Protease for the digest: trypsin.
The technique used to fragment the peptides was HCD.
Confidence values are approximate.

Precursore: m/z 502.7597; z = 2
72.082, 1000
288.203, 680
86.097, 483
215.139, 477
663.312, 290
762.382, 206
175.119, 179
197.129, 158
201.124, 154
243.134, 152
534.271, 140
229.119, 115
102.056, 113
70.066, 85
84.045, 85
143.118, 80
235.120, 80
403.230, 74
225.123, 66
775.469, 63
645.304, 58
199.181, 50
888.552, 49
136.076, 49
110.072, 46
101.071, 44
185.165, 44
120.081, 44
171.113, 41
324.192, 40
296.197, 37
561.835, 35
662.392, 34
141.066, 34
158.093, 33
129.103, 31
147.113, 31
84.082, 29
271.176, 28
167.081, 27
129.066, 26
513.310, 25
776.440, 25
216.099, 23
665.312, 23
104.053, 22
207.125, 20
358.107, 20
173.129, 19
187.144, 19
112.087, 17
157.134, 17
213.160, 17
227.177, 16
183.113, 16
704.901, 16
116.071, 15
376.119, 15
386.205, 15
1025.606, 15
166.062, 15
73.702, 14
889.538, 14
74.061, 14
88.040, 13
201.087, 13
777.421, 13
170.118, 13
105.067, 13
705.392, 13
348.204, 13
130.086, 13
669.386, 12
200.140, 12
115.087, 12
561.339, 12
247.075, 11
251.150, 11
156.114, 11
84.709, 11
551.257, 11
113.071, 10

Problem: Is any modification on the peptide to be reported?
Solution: None to report.

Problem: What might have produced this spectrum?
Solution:
#1 ELVEMDIR, probability 0.99

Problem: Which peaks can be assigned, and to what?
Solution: imm(V) (72.082), imm(E-H2O) (84.045), imm(L/I) (86.097), imm(D) (88.040), a1 (102.056), imm(M) (104.053), imm(R-NH3) (112.087), y1-NH3 (158.093), y1 (175.119), LV-CO internal (185.165), VE-CO internal (201.124), LV internal (213.160), a2 (215.139), b2-H2O (225.123), VE internal (229.119), b2 (243.134), MD internal (247.075), y2-NH3 (271.176), y2 (288.203), b3-H2O (324.192), EMD-H2O internal (358.107), EMD internal (376.119), y3-NH3 (386.205), y3 (403.230), y4 (534.271), y5-H2O (645.304), y5 (663.312), y6 (762.382)

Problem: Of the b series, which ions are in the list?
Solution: b2.